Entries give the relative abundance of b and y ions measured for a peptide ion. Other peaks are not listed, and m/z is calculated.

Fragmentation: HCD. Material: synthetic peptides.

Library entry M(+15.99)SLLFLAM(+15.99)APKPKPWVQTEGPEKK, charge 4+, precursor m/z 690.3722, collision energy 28
147.113 34 = y1;
235.075 208 = b2;
275.208 49 = y2;
348.159 231 = b3;
458.740 9 = y8++;
461.243 58 = b4;
558.325 38 = y5;
608.311 15 = b5;
649.841 64 = y11++;
656.352 13 = y17+++;
680.031 97 = y18+++;
687.367 20 = y6;
691.374 999 = b18+++;
717.726 109 = y19+++;
753.395 21 = b20+++;
762.414 26 = y13++;
766.749 402 = y20+++;
788.415 48 = y7;
804.443 359 = y21+++;
842.138 116 = y22+++;
871.149 59 = y23+++;
872.470 37 = b15++;
874.988 56 = y15++;
910.507 23 = y16++;
916.473 36 = y8;
984.025 22 = y17++;
1019.543 33 = y18++;
1076.085 27 = y19++;
1149.619 16 = y20++

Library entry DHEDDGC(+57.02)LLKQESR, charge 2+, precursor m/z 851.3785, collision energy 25
253.093 295 = b2;
262.151 130 = y2;
382.136 167 = b3;
497.163 140 = b4;
519.252 126 = y4;
612.190 284 = b5;
725.336 125 = y12++;
760.431 111 = y6;
793.865 999 = y13++;
942.326 135 = b8;
1055.410 111 = b9;
1090.567 311 = y9;
1205.594 129 = y10;
1320.621 178 = y11;
1440.606 165 = b12;
1449.664 193 = y12

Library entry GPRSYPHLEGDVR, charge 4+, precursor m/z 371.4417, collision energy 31
155.081 52 = b2;
156.095 14 = b3++;
175.119 488 = y1;
195.111 15 = y3++;
265.801 18 = b7+++;
274.187 999 = y2;
281.143 30 = b5++;
308.163 14 = y8+++;
311.183 70 = b3;
329.669 225 = b6++;
389.214 99 = y3;
398.198 860 = b7++;
413.214 119 = y7++;
443.562 17 = y11+++;
446.236 144 = y4;
454.741 172 = b8++;
461.741 109 = y8++;
475.913 34 = y12+++;
519.262 117 = b9++;
547.773 53 = b10++;
561.278 190 = b5;
575.278 140 = y5;
605.286 26 = b11++;
658.331 45 = b6;
688.362 225 = y6;
795.390 119 = b7;
825.421 40 = y7